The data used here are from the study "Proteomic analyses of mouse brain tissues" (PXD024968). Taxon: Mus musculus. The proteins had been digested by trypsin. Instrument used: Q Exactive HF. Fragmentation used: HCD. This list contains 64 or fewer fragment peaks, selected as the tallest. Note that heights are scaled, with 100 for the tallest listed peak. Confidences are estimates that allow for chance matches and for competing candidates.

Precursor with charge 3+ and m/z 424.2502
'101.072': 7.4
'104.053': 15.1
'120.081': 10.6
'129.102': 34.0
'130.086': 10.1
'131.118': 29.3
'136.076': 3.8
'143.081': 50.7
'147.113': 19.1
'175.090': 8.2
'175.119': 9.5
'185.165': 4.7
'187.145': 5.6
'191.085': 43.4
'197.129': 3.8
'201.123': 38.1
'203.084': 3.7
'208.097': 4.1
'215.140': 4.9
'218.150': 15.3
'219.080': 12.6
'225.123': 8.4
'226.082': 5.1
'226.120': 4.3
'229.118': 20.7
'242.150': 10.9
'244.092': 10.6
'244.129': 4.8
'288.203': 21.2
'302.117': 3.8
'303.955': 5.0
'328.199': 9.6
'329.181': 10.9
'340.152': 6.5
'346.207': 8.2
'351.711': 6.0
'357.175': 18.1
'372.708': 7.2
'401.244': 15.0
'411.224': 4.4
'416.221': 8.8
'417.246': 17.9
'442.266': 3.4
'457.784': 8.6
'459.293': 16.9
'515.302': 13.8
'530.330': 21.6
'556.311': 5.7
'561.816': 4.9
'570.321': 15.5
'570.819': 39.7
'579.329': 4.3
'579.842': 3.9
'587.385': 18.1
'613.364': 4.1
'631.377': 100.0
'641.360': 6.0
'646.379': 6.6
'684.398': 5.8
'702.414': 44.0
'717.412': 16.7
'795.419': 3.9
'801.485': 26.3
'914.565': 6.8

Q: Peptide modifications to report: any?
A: No reportable modification.

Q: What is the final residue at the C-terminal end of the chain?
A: Lysine [K].

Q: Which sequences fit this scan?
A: LQDLVDKLQAK
Reliability: very strong

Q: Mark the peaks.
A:
- 702.414: y(6)
- 570.819: y(10)-NH3²⁺
- 201.123: y(2)-NH3
- 129.102: y(1)-H2O
- 801.485: y(7)
- 229.118: int DL
- 147.113: y(1)
- 587.385: y(5)
- 357.175: b(3)
- 459.293: y(4)
- 570.321: y(10)-H2O²⁺
- 218.150: y(2)
- 401.244: y(7)²⁺
- 515.302: y(9)²⁺
- 242.150: b(2)
- 329.181: a(3)
- 244.092: int QD
- 130.086: y(1)-NH3
- 328.199: y(3)-H2O
- 457.784: y(8)²⁺
- 225.123: b(2)-NH3
- 346.207: y(3)
- 101.072: imm Q
- 914.565: y(8)
- 340.152: b(3)-NH3
- 351.711: y(6)²⁺
- 684.398: y(6)-H2O
- 244.129: int DK
- 579.329: y(10)²⁺
- 795.419: b(7)-NH3
- 442.266: y(4)-NH3

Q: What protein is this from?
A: Myosin-2 (Myh2, G3UW82), residues 1871 to 1881 (other genes whose proteins hold it: 2).